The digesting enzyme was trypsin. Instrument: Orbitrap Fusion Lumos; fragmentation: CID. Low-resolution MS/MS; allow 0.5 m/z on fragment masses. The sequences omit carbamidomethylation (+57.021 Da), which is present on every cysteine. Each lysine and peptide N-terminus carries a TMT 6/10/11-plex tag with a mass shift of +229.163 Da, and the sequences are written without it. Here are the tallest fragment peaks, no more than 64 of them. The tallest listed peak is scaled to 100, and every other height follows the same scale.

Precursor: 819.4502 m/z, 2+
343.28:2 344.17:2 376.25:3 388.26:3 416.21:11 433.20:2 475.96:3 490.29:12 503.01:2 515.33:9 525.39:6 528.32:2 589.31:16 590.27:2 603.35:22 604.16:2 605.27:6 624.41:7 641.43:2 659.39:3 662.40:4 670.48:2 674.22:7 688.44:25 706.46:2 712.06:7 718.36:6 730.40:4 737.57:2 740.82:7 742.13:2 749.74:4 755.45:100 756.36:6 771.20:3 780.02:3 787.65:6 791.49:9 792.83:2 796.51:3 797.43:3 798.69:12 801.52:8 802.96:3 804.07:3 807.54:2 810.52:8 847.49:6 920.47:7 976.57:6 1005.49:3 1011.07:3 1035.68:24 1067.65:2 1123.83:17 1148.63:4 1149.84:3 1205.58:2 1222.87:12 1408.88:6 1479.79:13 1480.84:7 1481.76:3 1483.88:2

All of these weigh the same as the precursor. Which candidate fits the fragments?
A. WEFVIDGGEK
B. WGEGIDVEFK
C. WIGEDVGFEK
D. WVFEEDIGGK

Candidate D: WVFEEDIGGK. Matches among the b and y ions: 5 for A, 5 for B, 3 for C and 17 for D.

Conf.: high, 99%
Annotated peaks:
376.25 y1
388.26 a1
416.21 b1
433.20 y2
490.29 y3
515.33 b2
603.35 y4
604.16 y4 isotope
662.40 b3
718.36 y5
791.49 b4
810.52 parent-H2O^2+
847.49 y6
920.47 b5
976.57 y7
1035.68 b6
1123.83 y8
1148.63 b7
1222.87 y9